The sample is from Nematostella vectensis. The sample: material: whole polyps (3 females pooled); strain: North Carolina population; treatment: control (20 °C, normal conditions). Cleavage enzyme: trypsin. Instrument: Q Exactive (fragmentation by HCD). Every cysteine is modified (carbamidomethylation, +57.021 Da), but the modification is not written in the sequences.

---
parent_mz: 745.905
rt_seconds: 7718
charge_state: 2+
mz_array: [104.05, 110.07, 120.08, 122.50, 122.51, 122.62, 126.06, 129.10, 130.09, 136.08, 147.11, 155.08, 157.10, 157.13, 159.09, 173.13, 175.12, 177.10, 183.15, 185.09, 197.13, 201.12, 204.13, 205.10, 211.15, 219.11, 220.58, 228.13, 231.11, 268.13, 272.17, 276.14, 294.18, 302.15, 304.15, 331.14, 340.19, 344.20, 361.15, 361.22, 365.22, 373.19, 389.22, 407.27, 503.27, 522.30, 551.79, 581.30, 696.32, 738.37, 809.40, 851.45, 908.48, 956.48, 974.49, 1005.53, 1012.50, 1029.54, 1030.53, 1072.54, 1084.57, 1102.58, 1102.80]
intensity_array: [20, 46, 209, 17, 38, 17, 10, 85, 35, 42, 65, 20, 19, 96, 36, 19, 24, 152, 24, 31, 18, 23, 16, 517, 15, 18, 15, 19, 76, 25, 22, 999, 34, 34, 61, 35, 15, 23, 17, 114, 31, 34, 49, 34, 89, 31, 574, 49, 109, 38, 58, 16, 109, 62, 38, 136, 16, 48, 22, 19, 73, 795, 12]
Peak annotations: {"120.08": "immonium F", "129.10": "y1-18", "130.09": "y1-17", "147.11": "y1", "155.08": "internal-PG", "177.10": "a2", "183.15": "internal-IP-28", "205.10": "b2", "211.15": "internal-IP", "219.11": "internal-FA", "276.14": "b3", "294.18": "y2", "361.22": "a4", "365.22": "internal-IPPG", "389.22": "b4", "407.27": "y3", "503.27": "y9(2+)", "522.30": "y4", "551.79": "y10(2+)", "581.30": "internal-PPGITD", "738.37": "y6", "851.45": "y7", "908.48": "y8", "1005.53": "y9", "1084.57": "y10-18", "1102.58": "y10"}
Shortlist: {"GFAIPPGITDDLFK": "very strong, 99%"}
Modified residues: none; Formula: C71H107N15O20; Calculated mass: 1489.7817 Da; Source protein: Acid phosphatase (NEMVEDRAFT_v1g239170, A7RLP2); Position in protein: 285-298; Species: Nematostella vectensis; Observed mass: 1489.795 Da; Peptide ends: one end was not made by the enzyme